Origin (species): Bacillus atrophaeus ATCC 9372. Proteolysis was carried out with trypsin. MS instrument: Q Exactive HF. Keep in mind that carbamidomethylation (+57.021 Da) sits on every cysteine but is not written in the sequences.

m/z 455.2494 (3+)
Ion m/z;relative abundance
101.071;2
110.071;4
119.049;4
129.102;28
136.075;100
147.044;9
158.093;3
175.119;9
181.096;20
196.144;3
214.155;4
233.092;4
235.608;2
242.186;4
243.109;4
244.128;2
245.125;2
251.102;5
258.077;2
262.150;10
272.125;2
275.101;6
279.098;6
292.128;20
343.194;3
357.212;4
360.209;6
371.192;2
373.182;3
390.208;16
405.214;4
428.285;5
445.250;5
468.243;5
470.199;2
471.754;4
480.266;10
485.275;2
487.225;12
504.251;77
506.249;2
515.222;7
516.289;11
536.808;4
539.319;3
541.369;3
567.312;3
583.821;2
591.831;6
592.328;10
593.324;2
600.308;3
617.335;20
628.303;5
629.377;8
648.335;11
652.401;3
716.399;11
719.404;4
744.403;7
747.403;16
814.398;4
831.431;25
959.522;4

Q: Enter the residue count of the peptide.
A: Its length is 11 residues.

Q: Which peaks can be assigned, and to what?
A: 175.119 -> y1+, 262.150 -> y2+, 390.208 -> y3+, 504.251 -> y4+, 617.335 -> y5+, 716.399 -> y6+, 831.431 -> y7+, 959.522 -> y8+, 480.266 -> y8++, 536.808 -> y9++, 292.128 -> b2+, 405.214 -> b3+, 648.335 -> b5+, 747.403 -> b6+, 158.093 -> y1-NH3+, 245.125 -> y2-NH3+, 373.182 -> y3-NH3+, 487.225 -> y4-NH3+, 600.308 -> y5-NH3+, 814.398 -> y7-NH3+, 471.754 -> y8-NH3++, 591.831 -> y10-H2O++, 592.328 -> y10-NH3++, 275.101 -> b2-NH3+, 719.404 -> a6+, 242.186 -> internal IK, 243.109 -> internal NQ, 244.128 -> internal KD, 343.194 -> internal KDV, 357.212 -> internal IKD, 101.071 -> imm(Q), 136.075 -> imm(Y)

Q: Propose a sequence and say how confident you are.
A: YQIKDVINQSR
P(correct): 99%